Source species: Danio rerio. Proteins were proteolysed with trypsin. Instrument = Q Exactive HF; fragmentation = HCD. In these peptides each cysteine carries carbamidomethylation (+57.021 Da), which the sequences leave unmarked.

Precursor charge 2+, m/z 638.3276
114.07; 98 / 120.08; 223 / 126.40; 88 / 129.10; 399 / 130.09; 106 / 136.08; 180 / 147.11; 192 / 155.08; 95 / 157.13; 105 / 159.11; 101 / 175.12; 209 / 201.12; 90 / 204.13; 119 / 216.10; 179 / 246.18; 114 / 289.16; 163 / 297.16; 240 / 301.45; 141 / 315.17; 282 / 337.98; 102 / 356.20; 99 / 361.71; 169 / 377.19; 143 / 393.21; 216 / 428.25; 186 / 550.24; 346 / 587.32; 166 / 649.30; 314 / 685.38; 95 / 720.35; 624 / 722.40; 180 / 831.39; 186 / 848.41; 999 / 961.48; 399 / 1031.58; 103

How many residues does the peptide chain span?
12 amino acid residues.

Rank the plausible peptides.
VSQIQAVTCGGR
Conf.: 99%

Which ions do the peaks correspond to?
159.11 a2
175.12 y1
201.12 internal-VT
216.10 internal-SQ
289.16 y3
297.16 b3-18
315.17 b3
428.25 b4
550.24 y5
649.30 y6
720.35 y7
831.39 y8-17
848.41 y8
961.48 y9

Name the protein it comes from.
Suppressor of tumorigenicity 14 protein homolog (st14a, A0A8M1N8U6), residues 321 to 332.

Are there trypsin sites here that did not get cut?
The peptide contains none.